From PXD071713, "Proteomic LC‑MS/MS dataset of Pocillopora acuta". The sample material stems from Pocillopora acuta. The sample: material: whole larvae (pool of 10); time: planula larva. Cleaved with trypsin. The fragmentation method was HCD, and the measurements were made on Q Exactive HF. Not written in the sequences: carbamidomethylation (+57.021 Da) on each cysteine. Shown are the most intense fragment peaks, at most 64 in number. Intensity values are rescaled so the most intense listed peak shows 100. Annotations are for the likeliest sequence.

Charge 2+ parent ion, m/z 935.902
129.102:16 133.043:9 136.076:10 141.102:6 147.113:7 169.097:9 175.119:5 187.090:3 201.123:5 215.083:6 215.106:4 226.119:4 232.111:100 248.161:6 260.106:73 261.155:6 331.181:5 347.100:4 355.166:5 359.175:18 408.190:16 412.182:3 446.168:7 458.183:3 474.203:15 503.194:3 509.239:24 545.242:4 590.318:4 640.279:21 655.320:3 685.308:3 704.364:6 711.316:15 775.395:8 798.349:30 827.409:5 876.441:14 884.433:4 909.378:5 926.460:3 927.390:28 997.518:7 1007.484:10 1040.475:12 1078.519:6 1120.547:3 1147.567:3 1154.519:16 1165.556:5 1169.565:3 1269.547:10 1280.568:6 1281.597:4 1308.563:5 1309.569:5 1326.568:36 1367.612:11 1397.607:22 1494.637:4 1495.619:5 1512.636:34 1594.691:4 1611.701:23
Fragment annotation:
y1	147.113
y2	248.161
y3	408.190
y4	509.239
y5	640.279
y6	711.316
y7	798.349
y8	927.390
y9	1040.475
y10	1154.519
y11	1269.547
y12	1326.568
y13	1397.607
y14	1512.636
y15	1611.701
b2	260.106
b3	359.175
b4	474.203
b5	545.242
y1-H2O	129.102
y8-H2O	909.378
y12-H2O	1308.563
a1	133.043
a2	232.111
a3	331.181
y12-H2O 13C	1309.569
Shortlist: {"CVVDAGDNLESAMTCTK": 0.99}
Modifications: only the fixed ones; Calculated monoisotopic mass: 1869.7907 Da; Matched intensity: 73%; Cleavages seen: 15 of 16; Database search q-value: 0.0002; Protein: IMS import disulfide relay-system CHCH-CHCH-like Cx9C domain-containing protein (PMEA_00005946, A0AAU9WIG2)